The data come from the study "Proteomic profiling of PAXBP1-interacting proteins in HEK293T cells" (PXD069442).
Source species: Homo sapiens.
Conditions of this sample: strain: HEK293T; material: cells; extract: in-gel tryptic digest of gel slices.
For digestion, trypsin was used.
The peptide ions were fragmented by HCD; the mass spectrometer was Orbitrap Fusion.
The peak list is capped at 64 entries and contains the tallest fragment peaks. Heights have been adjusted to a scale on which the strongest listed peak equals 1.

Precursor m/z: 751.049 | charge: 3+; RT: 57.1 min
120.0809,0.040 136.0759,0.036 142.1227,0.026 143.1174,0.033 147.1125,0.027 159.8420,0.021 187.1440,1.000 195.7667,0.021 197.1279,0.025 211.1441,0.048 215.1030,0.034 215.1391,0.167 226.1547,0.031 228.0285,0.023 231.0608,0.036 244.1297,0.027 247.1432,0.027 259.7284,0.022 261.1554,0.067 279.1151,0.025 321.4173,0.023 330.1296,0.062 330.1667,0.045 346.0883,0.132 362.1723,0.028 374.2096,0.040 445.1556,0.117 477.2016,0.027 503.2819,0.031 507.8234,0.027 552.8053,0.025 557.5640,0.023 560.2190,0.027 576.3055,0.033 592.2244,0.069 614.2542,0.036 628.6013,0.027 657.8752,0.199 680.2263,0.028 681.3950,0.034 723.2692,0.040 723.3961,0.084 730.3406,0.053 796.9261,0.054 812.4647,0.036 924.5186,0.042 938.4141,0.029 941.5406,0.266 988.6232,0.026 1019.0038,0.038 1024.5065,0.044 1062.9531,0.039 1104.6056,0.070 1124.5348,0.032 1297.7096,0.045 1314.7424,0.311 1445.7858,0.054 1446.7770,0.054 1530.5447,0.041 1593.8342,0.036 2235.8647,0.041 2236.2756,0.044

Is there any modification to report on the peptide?
No, none.

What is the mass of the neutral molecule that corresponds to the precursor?
Mass (neutral) 2250.125 Da, computed as (m/z − 1.00728) × 3.

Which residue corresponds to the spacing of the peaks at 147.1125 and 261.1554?
Observed difference: 114.0429. Matching residue: asparagine (N). Residue mass: 114.0429.

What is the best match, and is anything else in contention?
TLDDDVFMPLYPKNVLENK
Reliability: 99%

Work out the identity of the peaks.
imm(F) (120.0809), imm(Y) (136.0759), y_1 (147.1125), a_2 (187.1440), b_2-H2O (197.1279), PL internal (211.1441), DV internal (215.1030), b_2 (215.1391), PK internal (226.1547), DD internal (231.0608), y_2-NH3 (244.1297), VF internal (247.1432), y_2 (261.1554), FM internal (279.1151), DDV internal (330.1296), b_3 (330.1667), DDD internal (346.0883), DVF internal (362.1723), PLY internal (374.2096), DDDV internal (445.1556), DDVF internal (477.2016), y_4 (503.2819), y_9++ (552.8053), b_5 (560.2190), y_11++ (657.8752), PKNVLE internal (681.3950), y_12++ (723.3961), y_13++ (796.9261), y_8-NH3 (924.5186), y_8 (941.5406), y_17++ (1019.0038), y_9 (1104.6056), y_11-NH3 (1297.7096), y_11 (1314.7424), y_12 (1445.7858), y_12 isotope (1446.7770)

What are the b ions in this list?
b2, b3 and b5.

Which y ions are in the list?
y1, y2, y4, y8, y9, y11, y12, y13 and y17.

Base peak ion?
That's a_2 at m/z 187.1440, in other words the first 2 residues (TL), charge 1+, minus CO.